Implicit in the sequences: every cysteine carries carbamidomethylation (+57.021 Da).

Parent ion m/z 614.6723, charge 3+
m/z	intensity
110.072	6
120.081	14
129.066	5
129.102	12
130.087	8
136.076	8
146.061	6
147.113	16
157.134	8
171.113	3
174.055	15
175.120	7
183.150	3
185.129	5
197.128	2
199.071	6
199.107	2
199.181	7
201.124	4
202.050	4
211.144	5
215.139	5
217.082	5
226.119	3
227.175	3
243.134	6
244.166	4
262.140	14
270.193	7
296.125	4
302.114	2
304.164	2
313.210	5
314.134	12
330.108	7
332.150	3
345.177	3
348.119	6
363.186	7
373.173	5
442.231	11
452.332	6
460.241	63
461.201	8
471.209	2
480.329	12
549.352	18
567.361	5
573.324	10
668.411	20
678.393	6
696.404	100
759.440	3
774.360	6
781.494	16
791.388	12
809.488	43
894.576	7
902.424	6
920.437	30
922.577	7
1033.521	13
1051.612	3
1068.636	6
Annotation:
* 147.113 = y1 +K
* 262.140 = y2 +D
* 363.186 = y3 +T
* 460.241 = y4 +P
* 573.324 = y5 +L
* 791.388 = y6 +W[Dioxidation]
* 920.437 = y7 +E
* 1033.521 = y8 +L
* 270.193 = b2 +RL
* 480.329 = b4 +PI
* 567.361 = b5 +S
* 696.404 = b6 +E
* 809.488 = b7 +L
* 922.577 = b8 +L
* 1051.612 = b9 +E
* 129.102 = y1-H2O
* 130.087 = y1-NH3
* 345.177 = y3-H2O
* 442.231 = y4-H2O
* 774.360 = y6-NH3
* 902.424 = y7-H2O
* 175.120 = b3-H2O 2+
* 549.352 = b5-H2O
* 678.393 = b6-H2O
* 452.332 = a4
* 668.411 = a6
* 781.494 = a7
* 894.576 = a8
* 171.113 = internal-PT-CO
* 183.150 = internal-LP-CO
* 199.071 = internal-SE-H2O
* 199.107 = internal-PT
* 199.181 = internal-LL-CO
* 201.124 = internal-IS
* 211.144 = internal-LP
* 215.139 = internal-EL-CO
* 217.082 = internal-SE
* 227.175 = internal-LL
* 243.134 = internal-EL
* 296.125 = internal-PTD-H2O
* 314.134 = internal-PTD
* 330.108 = internal-EW[Dioxidation]-H2O
* 348.119 = internal-EW[Dioxidation]
* 461.201 = internal-LEW[Dioxidation]
Call: RLPISELLEW[Dioxidation]LPTDK
Match probability: 90%
Calculated monoisotopic mass: 1840.9935 Da; Mass error: +0.9 ppm; Explained intensity: 84%; Cleavages seen: 12 of 14; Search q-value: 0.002; Neutral mass: 1840.995 Da; Order taken from the database: R1-L2, P3-I4

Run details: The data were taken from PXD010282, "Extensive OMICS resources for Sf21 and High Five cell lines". The study's record names Spodoptera frugiperda and Trichoplusia ni. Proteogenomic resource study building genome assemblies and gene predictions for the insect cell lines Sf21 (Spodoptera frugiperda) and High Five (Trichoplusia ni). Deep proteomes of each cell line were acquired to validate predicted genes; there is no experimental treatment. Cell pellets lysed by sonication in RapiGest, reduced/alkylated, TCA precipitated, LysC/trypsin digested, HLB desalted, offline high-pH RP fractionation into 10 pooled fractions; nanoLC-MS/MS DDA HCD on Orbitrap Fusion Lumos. Digestion of the proteins employed trypsin. Where isotope peaks gave a fragment's charge, it was converted to its singly charged m/z.